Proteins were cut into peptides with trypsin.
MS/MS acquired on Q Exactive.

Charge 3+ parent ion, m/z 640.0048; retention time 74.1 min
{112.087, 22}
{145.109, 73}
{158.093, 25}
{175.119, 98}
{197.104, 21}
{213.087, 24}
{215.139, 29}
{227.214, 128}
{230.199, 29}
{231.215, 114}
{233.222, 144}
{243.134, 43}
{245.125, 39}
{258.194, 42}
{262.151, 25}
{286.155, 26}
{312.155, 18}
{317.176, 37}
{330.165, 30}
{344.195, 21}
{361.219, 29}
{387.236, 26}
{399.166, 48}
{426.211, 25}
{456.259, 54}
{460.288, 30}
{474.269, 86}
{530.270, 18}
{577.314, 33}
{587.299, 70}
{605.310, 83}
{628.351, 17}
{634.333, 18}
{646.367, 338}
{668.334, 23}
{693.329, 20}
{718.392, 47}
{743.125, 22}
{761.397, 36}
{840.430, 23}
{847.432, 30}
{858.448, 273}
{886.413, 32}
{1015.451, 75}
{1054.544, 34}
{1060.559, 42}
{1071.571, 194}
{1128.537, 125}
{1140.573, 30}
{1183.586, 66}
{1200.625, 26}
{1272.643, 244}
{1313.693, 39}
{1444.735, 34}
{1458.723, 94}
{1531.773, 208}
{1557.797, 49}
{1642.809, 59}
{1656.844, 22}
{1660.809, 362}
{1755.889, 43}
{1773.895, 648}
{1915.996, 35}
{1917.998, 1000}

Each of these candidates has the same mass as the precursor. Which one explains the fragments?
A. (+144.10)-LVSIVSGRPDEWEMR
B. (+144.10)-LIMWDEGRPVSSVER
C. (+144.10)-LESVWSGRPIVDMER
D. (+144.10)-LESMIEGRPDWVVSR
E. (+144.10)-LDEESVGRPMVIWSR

Answer D: (+144.10)-LESMIEGRPDWVVSR. The matched b and y ions number 3 for A, 3 for B, 7 for C, 24 for D and 5 for E.

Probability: 99%
Assigned peaks: immonium R-NH3 at 112.087, whole tag at 145.109, y(1)-NH3 at 158.093, y(1) at 175.119, int PD at 213.087, int IE-CO at 215.139, a(1) at 230.199, int IE at 243.134, y(2)-NH3 at 245.125, b(1) at 258.194, y(2) at 262.151, int WV at 286.155, y(3)-NH3 at 344.195, y(3) at 361.219, b(2) at 387.236, int PDW at 399.166, int GRPD at 426.211, b(3)-H2O at 456.259, y(4) at 460.288, b(3) at 474.269, a(4) at 577.314, b(4)-H2O at 587.299, b(4) at 605.310, y(5)-H2O at 628.351, parent-NH3^3 at 634.333, y(5) at 646.367, b(5) at 718.392, y(6) at 761.397, y(7)-H2O at 840.430, b(6) at 847.432, y(7) at 858.448, y(9)-NH3 at 1054.544, b(8) at 1060.559, y(9) at 1071.571, b(9)-NH3 at 1140.573, y(10)-NH3 at 1183.586, y(10) at 1200.625, b(10) at 1272.643, y(11) at 1313.693, y(12) at 1444.735, b(11) at 1458.723, y(13) at 1531.773, b(12) at 1557.797, y(14)-H2O at 1642.809, b(13) at 1656.844, y(14) at 1660.809, parent at 1917.998